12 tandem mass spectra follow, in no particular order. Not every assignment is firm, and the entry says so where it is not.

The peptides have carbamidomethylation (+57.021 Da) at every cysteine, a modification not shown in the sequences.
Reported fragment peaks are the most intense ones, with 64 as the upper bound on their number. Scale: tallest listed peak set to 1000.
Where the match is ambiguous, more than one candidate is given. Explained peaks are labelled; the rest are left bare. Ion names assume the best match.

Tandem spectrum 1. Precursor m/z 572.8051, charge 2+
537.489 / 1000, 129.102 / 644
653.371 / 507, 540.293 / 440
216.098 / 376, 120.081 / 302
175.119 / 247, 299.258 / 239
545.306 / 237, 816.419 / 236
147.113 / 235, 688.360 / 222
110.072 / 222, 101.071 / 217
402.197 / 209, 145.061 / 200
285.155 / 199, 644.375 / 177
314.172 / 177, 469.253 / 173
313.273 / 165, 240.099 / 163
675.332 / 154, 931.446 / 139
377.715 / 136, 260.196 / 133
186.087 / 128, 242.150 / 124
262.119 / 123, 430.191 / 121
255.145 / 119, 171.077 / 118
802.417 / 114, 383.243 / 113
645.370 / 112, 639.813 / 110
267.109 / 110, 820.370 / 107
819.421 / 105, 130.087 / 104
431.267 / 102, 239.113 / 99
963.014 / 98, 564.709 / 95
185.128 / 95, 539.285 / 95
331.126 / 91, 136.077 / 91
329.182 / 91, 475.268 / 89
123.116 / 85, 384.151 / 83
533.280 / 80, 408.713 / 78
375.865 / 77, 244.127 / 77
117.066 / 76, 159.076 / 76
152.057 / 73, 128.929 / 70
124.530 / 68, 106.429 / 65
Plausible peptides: not identified

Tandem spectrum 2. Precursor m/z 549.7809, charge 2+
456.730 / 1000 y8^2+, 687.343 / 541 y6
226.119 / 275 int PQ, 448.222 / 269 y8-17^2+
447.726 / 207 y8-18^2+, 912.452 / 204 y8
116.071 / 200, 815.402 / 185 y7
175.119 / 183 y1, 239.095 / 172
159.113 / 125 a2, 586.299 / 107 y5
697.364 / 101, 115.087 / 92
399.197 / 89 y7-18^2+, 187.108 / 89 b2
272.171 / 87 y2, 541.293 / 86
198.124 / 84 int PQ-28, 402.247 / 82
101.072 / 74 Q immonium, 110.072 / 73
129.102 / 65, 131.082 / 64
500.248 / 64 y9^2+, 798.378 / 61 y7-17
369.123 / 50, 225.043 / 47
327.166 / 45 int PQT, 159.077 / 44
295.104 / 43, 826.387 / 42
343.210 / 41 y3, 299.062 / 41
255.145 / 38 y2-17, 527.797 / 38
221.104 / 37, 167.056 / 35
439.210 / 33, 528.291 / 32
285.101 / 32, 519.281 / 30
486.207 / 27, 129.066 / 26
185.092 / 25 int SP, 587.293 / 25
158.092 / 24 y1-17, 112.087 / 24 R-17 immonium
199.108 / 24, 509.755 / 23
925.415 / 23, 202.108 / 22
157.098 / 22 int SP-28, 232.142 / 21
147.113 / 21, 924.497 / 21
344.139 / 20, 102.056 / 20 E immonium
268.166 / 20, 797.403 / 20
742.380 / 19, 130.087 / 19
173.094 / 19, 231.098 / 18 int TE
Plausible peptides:
  VSPQTENAPR (prob. 99%)
Mods: none
Monoisotopic mass: 1097.5465 Da
Intensity explained: 69%

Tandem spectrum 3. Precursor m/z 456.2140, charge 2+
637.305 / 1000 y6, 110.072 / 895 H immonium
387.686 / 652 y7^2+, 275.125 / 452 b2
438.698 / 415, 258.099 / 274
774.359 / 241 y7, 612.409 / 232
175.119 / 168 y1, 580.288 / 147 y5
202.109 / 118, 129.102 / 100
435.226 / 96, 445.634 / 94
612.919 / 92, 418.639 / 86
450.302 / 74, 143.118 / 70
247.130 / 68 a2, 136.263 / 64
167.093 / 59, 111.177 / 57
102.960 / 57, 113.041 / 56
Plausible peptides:
  HHGYGGQR (prob. 80%)

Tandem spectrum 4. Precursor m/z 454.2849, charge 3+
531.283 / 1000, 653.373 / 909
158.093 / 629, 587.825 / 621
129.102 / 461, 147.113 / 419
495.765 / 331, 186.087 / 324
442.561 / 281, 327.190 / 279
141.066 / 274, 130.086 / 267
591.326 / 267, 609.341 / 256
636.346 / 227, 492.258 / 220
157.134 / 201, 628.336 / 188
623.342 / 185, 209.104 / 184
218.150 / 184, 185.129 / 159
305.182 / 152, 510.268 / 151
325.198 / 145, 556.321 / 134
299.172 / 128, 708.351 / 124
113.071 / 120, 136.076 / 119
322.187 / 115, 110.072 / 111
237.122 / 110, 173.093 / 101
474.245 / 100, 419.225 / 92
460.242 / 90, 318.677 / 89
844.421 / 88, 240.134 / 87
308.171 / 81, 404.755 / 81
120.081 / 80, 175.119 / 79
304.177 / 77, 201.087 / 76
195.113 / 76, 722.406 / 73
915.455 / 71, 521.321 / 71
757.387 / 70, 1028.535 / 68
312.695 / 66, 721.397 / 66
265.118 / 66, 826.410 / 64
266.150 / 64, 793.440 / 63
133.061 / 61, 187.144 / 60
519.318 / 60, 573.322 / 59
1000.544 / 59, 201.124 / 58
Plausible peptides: no reliable match

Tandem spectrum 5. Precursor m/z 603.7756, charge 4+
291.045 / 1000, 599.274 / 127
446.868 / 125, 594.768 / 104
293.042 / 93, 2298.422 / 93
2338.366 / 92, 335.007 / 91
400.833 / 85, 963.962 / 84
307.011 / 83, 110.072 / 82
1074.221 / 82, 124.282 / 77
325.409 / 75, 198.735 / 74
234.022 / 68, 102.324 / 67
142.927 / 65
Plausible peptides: not identified

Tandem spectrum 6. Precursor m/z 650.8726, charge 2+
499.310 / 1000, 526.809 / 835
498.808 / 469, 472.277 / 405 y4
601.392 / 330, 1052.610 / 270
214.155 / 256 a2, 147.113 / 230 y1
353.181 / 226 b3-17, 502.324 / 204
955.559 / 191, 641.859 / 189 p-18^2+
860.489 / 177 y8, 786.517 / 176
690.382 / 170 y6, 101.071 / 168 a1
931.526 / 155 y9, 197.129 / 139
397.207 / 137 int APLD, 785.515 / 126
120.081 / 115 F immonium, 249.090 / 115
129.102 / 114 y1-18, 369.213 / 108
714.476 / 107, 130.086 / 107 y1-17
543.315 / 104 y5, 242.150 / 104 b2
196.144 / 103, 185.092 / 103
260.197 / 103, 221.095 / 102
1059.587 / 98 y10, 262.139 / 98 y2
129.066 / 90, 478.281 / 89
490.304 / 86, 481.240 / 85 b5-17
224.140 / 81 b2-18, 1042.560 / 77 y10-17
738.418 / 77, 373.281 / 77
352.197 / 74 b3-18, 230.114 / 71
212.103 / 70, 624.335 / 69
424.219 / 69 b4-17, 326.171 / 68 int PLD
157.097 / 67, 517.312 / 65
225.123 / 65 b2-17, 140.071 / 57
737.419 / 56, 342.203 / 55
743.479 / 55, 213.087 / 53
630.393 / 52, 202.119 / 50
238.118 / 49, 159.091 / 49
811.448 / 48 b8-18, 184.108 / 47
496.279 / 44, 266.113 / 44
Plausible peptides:
  QIQAGIFAPLDK (prob. 90%)
Mods: none
Monoisotopic mass: 1299.7187 Da
Intensity explained: 37%

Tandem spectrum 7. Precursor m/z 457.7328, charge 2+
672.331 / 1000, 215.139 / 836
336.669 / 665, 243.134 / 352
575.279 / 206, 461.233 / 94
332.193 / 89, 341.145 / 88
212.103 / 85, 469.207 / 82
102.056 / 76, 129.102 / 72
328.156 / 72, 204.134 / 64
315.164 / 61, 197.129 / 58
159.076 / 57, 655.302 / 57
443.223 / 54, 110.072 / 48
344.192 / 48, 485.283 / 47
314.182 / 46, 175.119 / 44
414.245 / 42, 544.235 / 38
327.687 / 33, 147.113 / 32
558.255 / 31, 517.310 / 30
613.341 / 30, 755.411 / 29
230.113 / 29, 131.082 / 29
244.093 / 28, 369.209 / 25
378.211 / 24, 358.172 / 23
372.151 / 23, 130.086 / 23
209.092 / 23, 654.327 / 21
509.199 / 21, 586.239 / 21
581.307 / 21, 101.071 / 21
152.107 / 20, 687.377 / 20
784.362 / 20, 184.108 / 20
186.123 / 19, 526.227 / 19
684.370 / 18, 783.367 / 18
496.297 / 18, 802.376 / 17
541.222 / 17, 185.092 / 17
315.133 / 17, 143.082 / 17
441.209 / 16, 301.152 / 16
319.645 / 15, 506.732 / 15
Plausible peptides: no peptide assigned

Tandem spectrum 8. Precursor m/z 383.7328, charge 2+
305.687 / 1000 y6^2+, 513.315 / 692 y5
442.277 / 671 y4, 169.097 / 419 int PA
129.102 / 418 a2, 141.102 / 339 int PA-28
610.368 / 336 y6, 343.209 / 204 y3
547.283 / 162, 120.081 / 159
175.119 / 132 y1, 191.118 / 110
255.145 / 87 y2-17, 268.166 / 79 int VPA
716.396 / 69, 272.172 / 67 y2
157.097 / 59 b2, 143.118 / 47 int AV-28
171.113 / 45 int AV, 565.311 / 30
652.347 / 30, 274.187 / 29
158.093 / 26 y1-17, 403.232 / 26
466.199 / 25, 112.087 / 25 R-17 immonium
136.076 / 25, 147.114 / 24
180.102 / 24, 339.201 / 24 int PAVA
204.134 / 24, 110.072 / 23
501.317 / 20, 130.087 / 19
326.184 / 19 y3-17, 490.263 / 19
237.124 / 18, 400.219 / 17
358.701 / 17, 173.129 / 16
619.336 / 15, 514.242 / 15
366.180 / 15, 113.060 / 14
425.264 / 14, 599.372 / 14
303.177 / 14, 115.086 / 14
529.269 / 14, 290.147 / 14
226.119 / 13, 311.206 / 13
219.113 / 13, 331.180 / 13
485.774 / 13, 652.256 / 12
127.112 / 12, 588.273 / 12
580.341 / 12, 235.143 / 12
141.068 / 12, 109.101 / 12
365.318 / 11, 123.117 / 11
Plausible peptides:
  GVPAVAPR (prob. 95%)
Mods: none
Monoisotopic mass: 765.4497 Da
Intensity explained: 80%

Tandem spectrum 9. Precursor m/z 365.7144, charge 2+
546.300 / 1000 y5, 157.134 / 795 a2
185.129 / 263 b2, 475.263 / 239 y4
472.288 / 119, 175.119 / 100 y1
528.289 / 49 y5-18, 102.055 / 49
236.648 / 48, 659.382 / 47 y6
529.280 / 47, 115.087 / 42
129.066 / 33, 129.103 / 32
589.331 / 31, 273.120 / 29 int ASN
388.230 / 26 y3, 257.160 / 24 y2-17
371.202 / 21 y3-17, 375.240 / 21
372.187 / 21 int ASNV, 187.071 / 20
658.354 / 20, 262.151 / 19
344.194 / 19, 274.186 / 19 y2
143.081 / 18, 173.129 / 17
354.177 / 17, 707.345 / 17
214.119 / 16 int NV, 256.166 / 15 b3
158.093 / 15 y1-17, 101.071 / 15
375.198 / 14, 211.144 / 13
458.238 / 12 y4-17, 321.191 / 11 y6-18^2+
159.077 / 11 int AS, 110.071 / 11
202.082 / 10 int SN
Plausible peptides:
  ALASNVR (prob. 98%)
Mods: none
Monoisotopic mass: 729.4133 Da
Intensity explained: 81%

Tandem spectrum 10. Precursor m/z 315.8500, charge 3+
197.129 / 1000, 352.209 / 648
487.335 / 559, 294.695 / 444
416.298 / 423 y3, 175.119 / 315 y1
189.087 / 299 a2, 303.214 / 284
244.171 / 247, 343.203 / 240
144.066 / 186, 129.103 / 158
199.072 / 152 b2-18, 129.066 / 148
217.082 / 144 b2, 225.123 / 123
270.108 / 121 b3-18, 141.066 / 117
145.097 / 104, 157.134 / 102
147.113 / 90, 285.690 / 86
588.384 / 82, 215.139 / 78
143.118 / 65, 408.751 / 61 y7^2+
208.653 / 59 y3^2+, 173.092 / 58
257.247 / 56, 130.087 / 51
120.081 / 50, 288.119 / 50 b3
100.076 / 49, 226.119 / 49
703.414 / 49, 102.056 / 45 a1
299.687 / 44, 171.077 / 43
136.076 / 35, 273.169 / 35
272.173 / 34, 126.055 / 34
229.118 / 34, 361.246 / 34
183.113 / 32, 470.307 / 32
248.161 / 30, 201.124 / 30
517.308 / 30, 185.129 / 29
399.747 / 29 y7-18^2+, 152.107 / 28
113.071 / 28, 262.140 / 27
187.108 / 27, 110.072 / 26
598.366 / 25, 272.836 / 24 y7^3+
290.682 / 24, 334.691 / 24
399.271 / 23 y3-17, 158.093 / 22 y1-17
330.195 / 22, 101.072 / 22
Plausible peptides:
  ESALEKLR (prob. 80%)

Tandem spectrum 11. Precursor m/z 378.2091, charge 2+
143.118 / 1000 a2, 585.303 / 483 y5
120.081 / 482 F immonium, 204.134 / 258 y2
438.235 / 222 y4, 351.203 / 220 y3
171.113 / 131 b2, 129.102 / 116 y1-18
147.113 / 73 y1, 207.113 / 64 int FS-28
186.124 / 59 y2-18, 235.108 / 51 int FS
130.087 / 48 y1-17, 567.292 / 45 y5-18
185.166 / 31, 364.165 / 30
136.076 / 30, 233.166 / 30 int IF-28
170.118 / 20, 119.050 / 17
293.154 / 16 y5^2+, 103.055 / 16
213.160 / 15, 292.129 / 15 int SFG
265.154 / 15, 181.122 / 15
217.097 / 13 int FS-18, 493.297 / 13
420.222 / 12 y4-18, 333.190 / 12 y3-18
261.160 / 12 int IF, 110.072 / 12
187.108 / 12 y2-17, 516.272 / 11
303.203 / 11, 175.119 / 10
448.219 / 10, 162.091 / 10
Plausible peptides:
  GIFSFGK (prob. 95%)
Mods: none
Monoisotopic mass: 754.4014 Da
Intensity explained: 93%

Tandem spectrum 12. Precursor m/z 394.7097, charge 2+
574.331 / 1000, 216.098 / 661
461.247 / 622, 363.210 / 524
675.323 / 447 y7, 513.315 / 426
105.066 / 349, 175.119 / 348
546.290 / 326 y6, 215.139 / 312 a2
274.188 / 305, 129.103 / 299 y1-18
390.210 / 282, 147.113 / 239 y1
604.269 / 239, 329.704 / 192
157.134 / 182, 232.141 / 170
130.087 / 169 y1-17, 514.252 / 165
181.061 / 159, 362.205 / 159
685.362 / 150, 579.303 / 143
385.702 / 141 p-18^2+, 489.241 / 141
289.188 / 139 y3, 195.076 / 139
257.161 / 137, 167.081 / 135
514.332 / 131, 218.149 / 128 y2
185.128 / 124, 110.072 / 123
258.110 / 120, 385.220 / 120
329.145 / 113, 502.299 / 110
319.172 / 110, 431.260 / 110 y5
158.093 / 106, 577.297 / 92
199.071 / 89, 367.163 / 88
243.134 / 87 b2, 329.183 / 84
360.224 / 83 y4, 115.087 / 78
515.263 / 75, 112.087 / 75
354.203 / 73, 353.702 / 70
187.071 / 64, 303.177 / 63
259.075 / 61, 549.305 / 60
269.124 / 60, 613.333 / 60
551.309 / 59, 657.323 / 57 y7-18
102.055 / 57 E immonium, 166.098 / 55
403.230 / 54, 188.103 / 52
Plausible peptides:
  IEDAAAAK (prob. 98%)
Mods: none
Monoisotopic mass: 787.4076 Da
Intensity explained: 22%

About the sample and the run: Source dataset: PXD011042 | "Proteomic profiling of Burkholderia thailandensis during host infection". Species listed for the study: Homo sapiens and Burkholderia thailandensis. Proteolysis was carried out with trypsin. Spectrometer: Q Exactive.